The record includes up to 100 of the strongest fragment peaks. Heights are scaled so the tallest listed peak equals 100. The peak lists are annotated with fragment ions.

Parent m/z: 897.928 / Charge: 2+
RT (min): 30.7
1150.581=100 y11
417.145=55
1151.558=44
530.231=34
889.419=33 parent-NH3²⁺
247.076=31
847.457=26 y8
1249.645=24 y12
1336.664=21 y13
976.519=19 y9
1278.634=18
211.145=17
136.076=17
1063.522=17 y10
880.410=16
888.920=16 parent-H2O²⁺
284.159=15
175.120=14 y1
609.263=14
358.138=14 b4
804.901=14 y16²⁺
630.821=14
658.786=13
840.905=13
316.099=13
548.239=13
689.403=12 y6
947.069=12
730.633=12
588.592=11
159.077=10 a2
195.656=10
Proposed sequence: DANGTSVSSESASEGKLR (confidence 99%)
PTMs: none
Monoisotopic mass: 1793.8391 Da
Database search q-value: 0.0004
Residues the ladder does not order: D1-A2, N3-G4, S11-A12, S13-L17

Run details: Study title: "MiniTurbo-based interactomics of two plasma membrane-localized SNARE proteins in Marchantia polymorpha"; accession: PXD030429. Taxonomy: Marchantia polymorpha. The proteins had been digested by trypsin. The instrument in this experiment was Q Exactive; ions were fragmented by HCD.